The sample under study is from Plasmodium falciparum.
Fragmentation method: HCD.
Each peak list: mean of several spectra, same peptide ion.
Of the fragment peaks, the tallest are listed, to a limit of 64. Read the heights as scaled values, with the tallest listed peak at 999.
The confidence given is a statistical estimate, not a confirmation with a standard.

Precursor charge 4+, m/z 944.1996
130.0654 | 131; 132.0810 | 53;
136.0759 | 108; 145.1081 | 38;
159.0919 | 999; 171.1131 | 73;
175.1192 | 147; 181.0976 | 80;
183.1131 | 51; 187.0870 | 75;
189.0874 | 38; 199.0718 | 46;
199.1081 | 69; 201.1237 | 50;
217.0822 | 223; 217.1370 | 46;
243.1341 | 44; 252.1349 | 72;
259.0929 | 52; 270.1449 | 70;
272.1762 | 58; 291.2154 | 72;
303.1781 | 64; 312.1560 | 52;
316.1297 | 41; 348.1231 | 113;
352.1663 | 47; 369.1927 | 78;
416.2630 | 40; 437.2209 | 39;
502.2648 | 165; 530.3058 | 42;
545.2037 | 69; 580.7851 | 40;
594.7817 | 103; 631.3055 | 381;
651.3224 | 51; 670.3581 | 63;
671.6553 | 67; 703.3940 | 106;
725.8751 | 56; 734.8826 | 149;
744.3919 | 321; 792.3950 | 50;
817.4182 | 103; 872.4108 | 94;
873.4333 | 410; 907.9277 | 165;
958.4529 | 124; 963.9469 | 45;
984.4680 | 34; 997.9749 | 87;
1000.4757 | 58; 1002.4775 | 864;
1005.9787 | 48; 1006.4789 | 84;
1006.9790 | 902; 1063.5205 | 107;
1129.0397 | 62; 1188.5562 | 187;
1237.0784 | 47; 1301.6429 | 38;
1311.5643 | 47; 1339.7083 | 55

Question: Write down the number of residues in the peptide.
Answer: Length: 29 residues.

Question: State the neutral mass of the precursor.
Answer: By the relation M = (m/z − 1.00728) × 4, M is 3772.769 Da.

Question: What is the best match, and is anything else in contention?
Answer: (itraq4)-DLEELEEWISEMLPTAC(cam)DESYK(itraq4)DATNIQR
How sure: 99%

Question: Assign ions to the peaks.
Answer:
136.0759,immonium Y
145.1081,cleaved tag
159.0919,immonium W
171.1131,PT-CO internal
175.1192,y1
181.0976,PT-H2O internal
183.1131,IS-H2O internal
189.0874,SE-CO internal
199.0718,SE-H2O internal
199.1081,PT internal
201.1237,IS internal
217.0822,SE internal
243.1341,LE internal
252.1349,PTA-H2O internal
259.0929,EE internal
270.1449,PTA internal
303.1781,y2
316.1297,EW internal
348.1231,SEM internal
416.2630,y3
502.2648,b3
530.3058,y4
545.2037,PTAC(cam)D internal
631.3055,b4
670.3581,y10++
671.6553,y16+++
725.8751,y11-H2O++
734.8826,y11++
744.3919,b5
792.3950,y12++
817.4182,y7
872.4108,y13++
873.4333,b6
907.9277,y14++
958.4529,y15++
984.4680,b7-H2O
997.9749,y16-H2O++
1002.4775,b7
1006.9790,y16++
1063.5205,y17++
1129.0397,y18++
1188.5562,b8
1237.0784,y20++
1301.6429,b9
1339.7083,y10

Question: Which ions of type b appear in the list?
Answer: b3, b4, b5, b6, b7, b8 and b9.